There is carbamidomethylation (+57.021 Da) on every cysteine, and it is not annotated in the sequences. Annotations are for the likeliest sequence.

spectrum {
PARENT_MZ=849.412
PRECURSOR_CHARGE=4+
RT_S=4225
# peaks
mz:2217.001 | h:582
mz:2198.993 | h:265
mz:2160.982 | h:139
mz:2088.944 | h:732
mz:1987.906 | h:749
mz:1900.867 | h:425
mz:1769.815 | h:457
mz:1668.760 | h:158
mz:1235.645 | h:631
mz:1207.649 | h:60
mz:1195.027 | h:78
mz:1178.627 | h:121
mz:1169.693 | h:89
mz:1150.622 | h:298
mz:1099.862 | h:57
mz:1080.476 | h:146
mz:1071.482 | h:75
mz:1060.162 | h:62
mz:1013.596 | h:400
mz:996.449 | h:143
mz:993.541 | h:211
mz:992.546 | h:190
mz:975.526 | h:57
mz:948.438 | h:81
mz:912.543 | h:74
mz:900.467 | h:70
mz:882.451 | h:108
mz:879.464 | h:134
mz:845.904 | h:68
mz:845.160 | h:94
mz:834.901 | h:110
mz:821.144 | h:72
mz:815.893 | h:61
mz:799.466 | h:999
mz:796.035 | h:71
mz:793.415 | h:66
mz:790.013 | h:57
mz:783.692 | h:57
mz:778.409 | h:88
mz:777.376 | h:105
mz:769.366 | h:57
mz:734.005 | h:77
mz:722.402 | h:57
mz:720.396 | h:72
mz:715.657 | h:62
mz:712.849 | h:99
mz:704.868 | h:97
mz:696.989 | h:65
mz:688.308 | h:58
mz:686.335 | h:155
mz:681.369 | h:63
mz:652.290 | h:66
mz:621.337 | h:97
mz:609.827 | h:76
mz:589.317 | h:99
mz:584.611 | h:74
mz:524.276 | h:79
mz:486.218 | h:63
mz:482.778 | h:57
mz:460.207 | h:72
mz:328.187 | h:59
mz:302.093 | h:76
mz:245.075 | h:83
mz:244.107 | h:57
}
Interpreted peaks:
621.337	y5
720.396	y6 +V
712.849	y13^2+
777.376	y14^2+ +E
1668.760	y15 +D
834.901	y15^2+
1769.815	y16 +T
1900.867	y17 +M
1987.906	y18 +S
2088.944	y19 +T
696.989	y19^3+
1080.476	y20^2+ +A
2217.001	y21 +G
948.438	y26^3+
778.409	b7
879.464	b8 +T
992.546	b9 +L
1178.627	b10 +W
1235.645	b11 +G
1071.482	y20-H2O^2+
2198.993	y21-H2O
1150.622	a10
1207.649	a11
845.160	p-NH3^4+
244.107	WG internal
993.541	b9 M+1
Candidate: VTITHPETLWGATSMTDEDASKTSDVFTTPR
Confidence: very strong, 99%
Also possible: none in contention
Chemical formula: C146H228N38O53S | Calculated mass: 3393.6035 Da | Matched intensity: 59% | Cleavages seen: 15 of 30 | Neutral mass: 3393.619 Da | Order taken from the database: V1-H5, P6-E7, D19-D25, F27-R31
Another precursor seems to contribute: VLDDSGVTIPGANVTLK (2+), giving b3 328.187, b7 686.335, y8 799.466, b9 900.467, y10 1013.596, y12 1169.693

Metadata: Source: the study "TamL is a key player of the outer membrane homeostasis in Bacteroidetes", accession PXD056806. Derived from Flavobacterium johnsoniae. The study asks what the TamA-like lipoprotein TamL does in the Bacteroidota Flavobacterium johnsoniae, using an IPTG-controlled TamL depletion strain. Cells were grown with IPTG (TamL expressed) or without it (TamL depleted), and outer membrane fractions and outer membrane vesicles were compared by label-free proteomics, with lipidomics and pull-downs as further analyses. Digest: trypsin. The instrument used was timsTOF Pro.